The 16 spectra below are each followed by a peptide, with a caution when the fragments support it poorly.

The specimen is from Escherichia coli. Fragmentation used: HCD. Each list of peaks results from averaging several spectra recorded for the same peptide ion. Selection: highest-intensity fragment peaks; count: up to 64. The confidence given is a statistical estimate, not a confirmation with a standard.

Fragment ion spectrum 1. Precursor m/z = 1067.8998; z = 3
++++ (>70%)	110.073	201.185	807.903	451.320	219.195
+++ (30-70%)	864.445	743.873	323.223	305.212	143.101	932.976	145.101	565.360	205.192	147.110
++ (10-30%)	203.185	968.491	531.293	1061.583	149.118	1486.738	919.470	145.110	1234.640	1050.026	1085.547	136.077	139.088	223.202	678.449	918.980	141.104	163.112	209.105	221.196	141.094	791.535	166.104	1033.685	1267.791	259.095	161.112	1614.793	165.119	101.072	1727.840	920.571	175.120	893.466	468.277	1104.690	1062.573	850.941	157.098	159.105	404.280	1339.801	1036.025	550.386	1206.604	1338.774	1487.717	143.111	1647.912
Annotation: Imm-Q (101.072) | Imm-Y (136.077) | cleaved tag (305.212) | y1 (451.320) | y6-18^2+ (468.277) | y2 (550.386) | y15-18^2+ (918.980) | y15-17^2+ (919.470) | b9 (1234.640)
Best hit: [+304.2054]-SVANSQDIDLVVNANAVAYNSSDVK[+304.2054] - 60%

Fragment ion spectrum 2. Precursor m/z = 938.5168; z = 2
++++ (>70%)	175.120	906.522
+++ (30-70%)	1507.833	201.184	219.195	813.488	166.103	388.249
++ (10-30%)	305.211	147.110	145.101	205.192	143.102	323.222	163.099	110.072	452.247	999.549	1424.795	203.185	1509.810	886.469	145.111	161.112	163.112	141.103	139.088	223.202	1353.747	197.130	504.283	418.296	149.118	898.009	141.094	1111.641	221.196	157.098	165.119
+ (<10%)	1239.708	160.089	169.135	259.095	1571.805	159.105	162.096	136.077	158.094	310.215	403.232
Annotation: y1-17 (158.094) | y1 (175.120) | cleaved tag (305.211) | internal IPV (310.215) | y3 (403.232) | b1 (452.247) | y4 (504.283) | y7 (813.488) | b6-64 (886.469) | precursor-64^2+ (906.522) | b7-64 (999.549) | y10 (1111.641) | y11 (1239.708) | y12 (1353.747) | y13 (1424.795)
Best hit: [+304.2054]-M[+15.9949]ANQANIPVITLDR - 99%
Stretches of unproven order: A5-I7, P8-I10, L12-D13

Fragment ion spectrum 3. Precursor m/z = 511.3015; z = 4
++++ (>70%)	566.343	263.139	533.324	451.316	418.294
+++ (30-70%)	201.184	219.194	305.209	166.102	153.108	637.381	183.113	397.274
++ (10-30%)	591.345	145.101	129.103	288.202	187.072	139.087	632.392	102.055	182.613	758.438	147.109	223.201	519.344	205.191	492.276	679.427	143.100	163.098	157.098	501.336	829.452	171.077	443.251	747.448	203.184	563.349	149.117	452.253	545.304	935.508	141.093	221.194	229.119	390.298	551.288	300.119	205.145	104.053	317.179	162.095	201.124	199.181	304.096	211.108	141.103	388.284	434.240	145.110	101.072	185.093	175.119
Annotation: Imm-E (102.055) | cleaved tag (305.209) | a1 (390.298) | b1 (418.294) | internal ESLL (443.251) | y1 (451.316) | b2 (533.324) | y2 (566.343) | b3 (632.392) | y3 (679.427)
Best hit: [+304.2054]-LDVSTTESLLIDK[+304.2054] - 99%
Stretches of unproven order: S4-L10

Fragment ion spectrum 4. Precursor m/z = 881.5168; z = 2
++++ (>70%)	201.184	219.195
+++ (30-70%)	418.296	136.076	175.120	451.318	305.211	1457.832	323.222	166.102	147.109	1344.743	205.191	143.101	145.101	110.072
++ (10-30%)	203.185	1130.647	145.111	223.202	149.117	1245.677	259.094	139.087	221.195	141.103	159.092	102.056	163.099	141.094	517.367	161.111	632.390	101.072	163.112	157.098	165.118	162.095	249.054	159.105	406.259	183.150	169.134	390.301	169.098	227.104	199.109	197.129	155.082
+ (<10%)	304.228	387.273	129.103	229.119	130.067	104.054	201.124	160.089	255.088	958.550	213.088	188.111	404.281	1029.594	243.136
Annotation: Imm-E (102.056) | y1 (175.120) | cleaved tag (305.211) | y3 (387.273) | a1 (390.301) | b1 (418.296) | b2 (517.367) | b3 (632.390) | y8 (958.550) | y9 (1029.594) | y10 (1130.647) | y11 (1245.677) | y12 (1344.743)
Best hit: [+304.2054]-LVDTATLEVEVLR - 99%
Stretches of unproven order: T6-E10, V11-L12

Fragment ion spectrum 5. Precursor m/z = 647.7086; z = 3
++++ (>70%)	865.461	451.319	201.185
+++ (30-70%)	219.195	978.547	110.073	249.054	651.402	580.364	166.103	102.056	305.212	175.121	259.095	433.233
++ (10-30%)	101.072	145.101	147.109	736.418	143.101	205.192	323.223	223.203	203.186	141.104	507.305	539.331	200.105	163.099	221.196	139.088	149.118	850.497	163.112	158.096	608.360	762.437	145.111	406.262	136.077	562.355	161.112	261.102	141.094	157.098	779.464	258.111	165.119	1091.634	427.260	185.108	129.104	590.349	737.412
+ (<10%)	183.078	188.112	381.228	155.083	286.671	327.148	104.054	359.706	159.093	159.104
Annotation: Imm-Q (101.072) | Imm-E (102.056) | cleaved tag (305.212) | y4-18^2+ (381.228) | b1 (406.262) | internal ELLA (427.260) | y1 (451.319) | y2-18 (562.355) | y2 (580.364) | b3-18 (590.349) | b3 (608.360) | y3 (651.402) | b4 (736.418) | b4 13C (737.412) | y4-17 (762.437) | y4 (779.464) | y5 (850.497) | b5 (865.461) | b6 (978.547) | b7 (1091.634)
Best hit: [+304.2054]-TTTQELLAQAEK[+304.2054] - 99%
Stretches of unproven order: none

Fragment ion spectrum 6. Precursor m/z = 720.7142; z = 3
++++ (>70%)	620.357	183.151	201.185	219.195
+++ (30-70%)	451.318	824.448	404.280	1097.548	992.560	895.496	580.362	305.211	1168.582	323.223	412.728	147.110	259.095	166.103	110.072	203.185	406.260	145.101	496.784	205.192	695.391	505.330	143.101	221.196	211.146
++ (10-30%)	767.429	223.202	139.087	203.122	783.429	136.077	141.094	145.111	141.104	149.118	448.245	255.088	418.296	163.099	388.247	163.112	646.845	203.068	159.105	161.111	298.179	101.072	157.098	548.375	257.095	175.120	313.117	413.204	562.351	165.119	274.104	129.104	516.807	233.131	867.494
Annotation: internal ASD (274.104) | internal PLS (298.179) | cleaved tag (305.211) | b1 (406.260) | internal PLSD (413.204) | y1 (451.318) | y6^2+ (496.784) | b2 (505.330) | y2-18 (562.351) | y2 (580.362) | b3 (620.357) | y3 (695.391) | b4 (767.429) | b5 (824.448) | a6 (867.494) | b6 (895.496) | y6 (992.560) | b8 (1097.548) | b9 (1168.582)
Best hit: [+304.2054]-TVDFGASDAPLSDEK[+304.2054] - 99%
Stretches of unproven order: S7-D8, P10-S12

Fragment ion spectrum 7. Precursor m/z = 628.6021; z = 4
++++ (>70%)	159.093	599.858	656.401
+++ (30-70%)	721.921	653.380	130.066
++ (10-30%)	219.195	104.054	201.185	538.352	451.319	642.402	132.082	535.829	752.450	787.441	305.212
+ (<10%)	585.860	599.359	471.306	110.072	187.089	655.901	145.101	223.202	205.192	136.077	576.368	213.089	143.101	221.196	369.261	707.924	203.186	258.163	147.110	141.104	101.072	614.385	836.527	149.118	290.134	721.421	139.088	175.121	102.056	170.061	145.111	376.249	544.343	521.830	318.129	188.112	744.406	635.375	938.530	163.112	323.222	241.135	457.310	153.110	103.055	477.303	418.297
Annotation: Imm-Q (101.072) | Imm-E (102.056) | Imm-M (104.054) | Imm-W (159.093) | internal MW-28 (290.134) | cleaved tag (305.212) | internal MW (318.129) | b1^2+ (369.261) | y1 (451.319) | b3^2+ (471.306) | b4^2+ (535.829) | y2 (538.352) | b5^2+ (599.858) | y3-18 (635.375) | y3 (653.380) | b6^2+ (656.401) | b7^2+ (721.921) | y4 (752.450) | b8^2+ (787.441) | y5 (938.530)
Best hit: [+304.2054]-K[+304.2054]GFEQLMMWVDSK[+304.2054] - 99%
Stretches of unproven order: G2-F3

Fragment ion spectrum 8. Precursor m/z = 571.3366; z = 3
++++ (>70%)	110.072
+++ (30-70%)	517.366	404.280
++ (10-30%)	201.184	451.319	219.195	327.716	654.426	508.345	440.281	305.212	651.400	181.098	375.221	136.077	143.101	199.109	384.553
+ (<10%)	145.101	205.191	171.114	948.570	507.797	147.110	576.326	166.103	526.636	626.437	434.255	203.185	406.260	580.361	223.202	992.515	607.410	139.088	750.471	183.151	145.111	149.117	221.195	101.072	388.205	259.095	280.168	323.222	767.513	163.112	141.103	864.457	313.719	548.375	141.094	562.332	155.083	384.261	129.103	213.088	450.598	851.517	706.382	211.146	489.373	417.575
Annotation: Imm-Q (101.072) | cleaved tag (305.212) | b1 (406.260) | y1 (451.319) | y2 (508.345) | y3 (607.410) | b3 (706.382) | b5 (864.457) | b6 (992.515)
Best hit: [+304.2054]-TWNSAQLVGK[+304.2054] - 90%
Stretches of unproven order: W2-N3, S4-A5

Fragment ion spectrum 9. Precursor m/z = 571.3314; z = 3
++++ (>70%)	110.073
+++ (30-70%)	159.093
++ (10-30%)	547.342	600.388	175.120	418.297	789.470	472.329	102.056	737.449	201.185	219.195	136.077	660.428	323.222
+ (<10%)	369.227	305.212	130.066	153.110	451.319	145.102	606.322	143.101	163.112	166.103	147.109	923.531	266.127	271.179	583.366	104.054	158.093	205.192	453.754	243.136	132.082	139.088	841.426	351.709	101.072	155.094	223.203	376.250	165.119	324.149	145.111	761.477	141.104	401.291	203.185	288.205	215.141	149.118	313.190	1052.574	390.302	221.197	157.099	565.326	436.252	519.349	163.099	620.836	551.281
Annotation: Imm-Q (101.072) | Imm-E (102.056) | Imm-H (110.073) | y1-17 (158.093) | Imm-W (159.093) | y1 (175.120) | internal EL-28 (215.141) | internal EL (243.136) | internal HQ (266.127) | y2-17 (271.179) | y2 (288.205) | cleaved tag (305.212) | internal QAL (313.190) | internal WH (324.149) | y6^2+ (369.227) | a1 (390.302) | y3 (401.291) | b1 (418.297) | y7-17^2+ (453.754) | y4 (472.329) | a2 (519.349) | b2 (547.342) | precursor-18^3+ (565.326) | y5-17 (583.366) | y5 (600.388) | b7^2+ (620.836) | b3 (660.428) | y6 (737.449) | a4 (761.477) | b4 (789.470) | y7 (923.531) | y8 (1052.574)
Best hit: [+304.2054]-LELEWHQALLR - 99%
Stretches of unproven order: none

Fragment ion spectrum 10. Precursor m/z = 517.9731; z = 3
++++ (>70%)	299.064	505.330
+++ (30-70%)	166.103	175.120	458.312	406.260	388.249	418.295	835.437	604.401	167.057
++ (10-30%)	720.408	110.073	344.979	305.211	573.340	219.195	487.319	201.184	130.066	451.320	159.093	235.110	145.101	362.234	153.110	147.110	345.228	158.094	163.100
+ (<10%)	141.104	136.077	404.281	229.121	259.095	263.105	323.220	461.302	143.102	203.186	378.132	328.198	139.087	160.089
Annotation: y1-17 (158.094) | y1 (175.120) | internal ID (229.121) | internal DF-28 (235.110) | internal DF (263.105) | cleaved tag (305.211) | y3-17 (328.198) | y3 (345.228) | internal DFD (378.132) | b1 (406.260) | y4 (458.312) | b2-18 (487.319) | b2 (505.330) | y5 (573.340) | b3 (604.401) | y6 (720.408) | y7 (835.437)
Best hit: [+304.2054]-TVVIDFDIGLR - 99%
Stretches of unproven order: G9-L10

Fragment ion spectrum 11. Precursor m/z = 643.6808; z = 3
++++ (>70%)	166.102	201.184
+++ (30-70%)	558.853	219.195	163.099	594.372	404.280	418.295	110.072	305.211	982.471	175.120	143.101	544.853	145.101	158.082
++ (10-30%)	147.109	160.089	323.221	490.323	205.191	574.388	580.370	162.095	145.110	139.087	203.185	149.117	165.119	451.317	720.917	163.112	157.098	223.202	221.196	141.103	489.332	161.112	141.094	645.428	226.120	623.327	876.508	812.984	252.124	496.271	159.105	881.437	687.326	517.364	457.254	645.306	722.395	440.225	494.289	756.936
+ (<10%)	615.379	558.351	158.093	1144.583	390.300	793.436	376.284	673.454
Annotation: Imm-H (110.072) | y1-17 (158.093) | y1 (175.120) | cleaved tag (305.211) | a1 (376.284) | b1 (404.280) | y4-64 (494.289) | b2 (517.364) | b3 (574.388) | y5-64 (623.327) | b4 (673.454) | y5 (687.326) | y6-64 (722.395) | y7-64 (793.436)
Best hit: [+304.2054]-VIGVGGGGGNAVEHM[+15.9949]VR - 90%
Stretches of unproven order: G5-V12, E13-V16

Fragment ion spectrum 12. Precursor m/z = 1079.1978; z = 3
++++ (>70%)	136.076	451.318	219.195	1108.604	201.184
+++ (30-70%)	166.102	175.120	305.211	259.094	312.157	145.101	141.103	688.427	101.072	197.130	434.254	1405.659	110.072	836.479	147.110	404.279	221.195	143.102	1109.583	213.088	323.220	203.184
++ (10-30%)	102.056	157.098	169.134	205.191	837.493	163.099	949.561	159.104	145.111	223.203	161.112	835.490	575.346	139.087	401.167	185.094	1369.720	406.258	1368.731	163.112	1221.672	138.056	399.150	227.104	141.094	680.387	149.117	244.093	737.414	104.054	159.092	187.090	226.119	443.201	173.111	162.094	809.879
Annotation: Imm-E (102.056) | Imm-M (104.054) | Imm-Y (136.076) | cleaved tag (305.211) | internal PDGE (399.150) | b1 (404.279) | y1 (451.318) | b3 (575.346) | b4 (688.427) | b5 (835.490) | b8 (1108.604) | b9 (1221.672) | b10 (1368.731) | b10 13C (1369.720) | y9 (1405.659)
Best hit: [+304.2054]-VGNLFSADLFYSPDGEMFDVM[+15.9949]EK[+304.2054] - 55%; or [+304.2054]-VGNLFSADLFYSPDGEM[+15.9949]FDVMEK[+304.2054] - 35%
The peaks do not settle the modification site.

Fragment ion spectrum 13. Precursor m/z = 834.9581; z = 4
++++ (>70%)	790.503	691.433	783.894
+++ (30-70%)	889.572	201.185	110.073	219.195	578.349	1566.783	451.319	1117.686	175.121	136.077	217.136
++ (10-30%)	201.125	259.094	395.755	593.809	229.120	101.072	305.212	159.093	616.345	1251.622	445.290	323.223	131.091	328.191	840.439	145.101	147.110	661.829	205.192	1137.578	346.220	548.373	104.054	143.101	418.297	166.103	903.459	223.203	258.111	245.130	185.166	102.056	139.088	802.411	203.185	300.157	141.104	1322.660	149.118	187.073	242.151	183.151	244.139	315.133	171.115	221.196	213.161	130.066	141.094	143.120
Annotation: Imm-Q (101.072) | Imm-E (102.056) | Imm-H (110.073) | internal GI-28 (143.120) | internal GI (171.115) | y1 (175.121) | internal LV-28 (185.166) | internal EG (187.073) | internal ID-28 (201.125) | internal LV (213.161) | internal PF-28 (217.136) | internal ID (229.120) | internal LQ (242.151) | internal PF (245.130) | internal QE (258.111) | internal EGI (300.157) | cleaved tag (305.212) | internal QEG (315.133) | internal VID (328.191) | b3 (578.349) | y5 (616.345) | y13^2+ (661.829) | b4 (691.433) | y15^2+ (783.894) | b5 (790.503) | y7 (802.411) | y16^2+ (840.439) | b6 (889.572) | y8 (903.459) | b8 (1117.686) | y10 (1137.578) | y12 (1251.622) | y13 (1322.660) | y15 (1566.783)
Best hit: [+304.2054]-TTALVVIDLQEGILPFAGGPHTADEVVNR - 99%
Stretches of unproven order: T1-A3, I7-D8, L9-I13, P15-F16, P20-H21, A23-D24, E25-N28

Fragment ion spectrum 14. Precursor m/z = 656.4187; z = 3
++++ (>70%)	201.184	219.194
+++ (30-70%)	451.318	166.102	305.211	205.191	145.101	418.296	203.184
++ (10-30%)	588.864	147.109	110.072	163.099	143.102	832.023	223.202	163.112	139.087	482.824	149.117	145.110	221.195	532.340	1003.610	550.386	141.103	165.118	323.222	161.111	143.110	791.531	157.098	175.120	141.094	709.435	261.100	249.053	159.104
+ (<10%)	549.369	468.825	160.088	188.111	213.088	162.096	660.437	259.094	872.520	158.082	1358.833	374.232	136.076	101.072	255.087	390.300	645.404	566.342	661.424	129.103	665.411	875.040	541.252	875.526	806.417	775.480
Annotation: Imm-Q (101.072) | cleaved tag (305.211) | a1 (390.300) | b1 (418.296) | y1 (451.318) | b3^2+ (482.824) | b2 (532.340) | y2 (550.386) | b5^2+ (588.864) | b6^2+ (645.404) | y3-18 (660.437) | y3-17 (661.424) | b7^2+ (709.435) | y8^2+ (775.480) | y4 (791.531) | y6 (1003.610)
Best hit: [+304.2054]-LNK[+304.2054]PDLQVK[+304.2054] - 99%
Stretches of unproven order: P4-D5

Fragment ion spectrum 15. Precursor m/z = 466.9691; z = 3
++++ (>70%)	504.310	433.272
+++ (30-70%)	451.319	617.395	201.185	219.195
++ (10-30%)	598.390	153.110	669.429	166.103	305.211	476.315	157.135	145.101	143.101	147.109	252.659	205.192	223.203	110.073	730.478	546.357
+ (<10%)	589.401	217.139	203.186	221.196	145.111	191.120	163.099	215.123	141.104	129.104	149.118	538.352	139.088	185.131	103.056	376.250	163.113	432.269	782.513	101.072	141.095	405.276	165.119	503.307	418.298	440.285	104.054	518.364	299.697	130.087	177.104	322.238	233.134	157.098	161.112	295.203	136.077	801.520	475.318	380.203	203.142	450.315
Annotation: Imm-Q (101.072) | internal AI-28 (157.135) | internal AI (185.131) | y2^2+ (299.697) | cleaved tag (305.211) | a1 (405.276) | b1 (433.272) | y1 (451.319) | a2 (476.315) | b2 (504.310) | a3 (589.401) | y2 (598.390) | b3 (617.395) | y3 (669.429) | b4 (730.478) | y4 (782.513) | b5 (801.520)
Best hit: [+304.2054]-QAILAFK[+304.2054] - 99%
Stretches of unproven order: none

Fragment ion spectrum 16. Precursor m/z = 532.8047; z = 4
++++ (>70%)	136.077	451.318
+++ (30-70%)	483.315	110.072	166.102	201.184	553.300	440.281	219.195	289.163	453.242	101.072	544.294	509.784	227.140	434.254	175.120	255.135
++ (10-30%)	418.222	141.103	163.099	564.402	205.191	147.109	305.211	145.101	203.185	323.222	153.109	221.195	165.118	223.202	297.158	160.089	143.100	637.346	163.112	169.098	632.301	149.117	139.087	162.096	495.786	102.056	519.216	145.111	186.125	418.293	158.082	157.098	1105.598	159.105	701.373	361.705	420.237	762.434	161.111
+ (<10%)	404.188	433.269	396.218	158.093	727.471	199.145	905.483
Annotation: Imm-Q (101.072) | Imm-Y (136.077) | internal PAQ (297.158) | cleaved tag (305.211) | b4^2+ (396.218) | y1 (451.318) | b5^2+ (453.242) | b6^2+ (509.784) | b7-18^2+ (544.294) | b7^2+ (553.300) | y2 (564.402) | b9^2+ (637.346) | b10^2+ (701.373) | y3 (727.471) | b5 (905.483) | b7 (1105.598)
Best hit: [+304.2054]-RDQSNLSPAQYLK[+304.2054] - 99%
Stretches of unproven order: R1-S4, P8-A9